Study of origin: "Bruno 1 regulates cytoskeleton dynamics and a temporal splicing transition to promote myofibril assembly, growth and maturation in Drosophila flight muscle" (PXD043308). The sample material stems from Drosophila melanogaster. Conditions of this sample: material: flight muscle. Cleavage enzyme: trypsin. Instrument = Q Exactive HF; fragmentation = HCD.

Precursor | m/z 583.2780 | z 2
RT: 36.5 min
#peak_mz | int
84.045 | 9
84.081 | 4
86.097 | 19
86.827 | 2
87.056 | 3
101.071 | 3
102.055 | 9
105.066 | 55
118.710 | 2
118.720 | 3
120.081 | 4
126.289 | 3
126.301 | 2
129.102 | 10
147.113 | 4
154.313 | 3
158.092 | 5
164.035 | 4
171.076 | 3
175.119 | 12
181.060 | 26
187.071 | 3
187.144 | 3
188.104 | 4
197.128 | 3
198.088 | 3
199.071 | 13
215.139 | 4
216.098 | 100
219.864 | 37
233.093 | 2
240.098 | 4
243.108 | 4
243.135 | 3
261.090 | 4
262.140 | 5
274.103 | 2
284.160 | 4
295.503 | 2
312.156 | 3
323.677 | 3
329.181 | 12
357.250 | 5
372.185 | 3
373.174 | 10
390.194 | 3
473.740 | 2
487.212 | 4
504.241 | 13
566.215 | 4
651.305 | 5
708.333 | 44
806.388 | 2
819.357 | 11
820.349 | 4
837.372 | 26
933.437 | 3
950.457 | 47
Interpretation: SQLEGFNQDK
Certainty: very strong
PTMs: none
Monoisotopic mass: 1164.5411 Da
Intensity explained: 66%
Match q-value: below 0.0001
Residues whose order the peaks leave open: S1-Q2
Peaks accounted for:
* 216.098 = b2
* 950.457 = y8
* 708.333 = y6
* 837.372 = y7
* 86.097 = immonium L/I
* 199.071 = b2-NH3
* 504.241 = y4
* 329.181 = b3
* 819.357 = y7-H2O
* 129.102 = y1-H2O
* 373.174 = y3-NH3
* 102.055 = immonium E
* 84.045 = immonium E-H2O
* 262.140 = y2
* 651.305 = y5
* 147.113 = y1
* 487.212 = y4-NH3
* 243.108 = internal NQ
* 215.139 = internal LE-CO
* 820.349 = y7-NH3
* 84.081 = immonium K-NH3
* 120.081 = immonium F
* 188.104 = a2
* 390.194 = y3
* 187.071 = internal EG
* 372.185 = y3-H2O
* 198.088 = b2-H2O
* 101.071 = immonium Q
* 243.135 = internal LE
* 87.056 = immonium N
* 312.156 = b3-NH3
* 933.437 = y8-NH3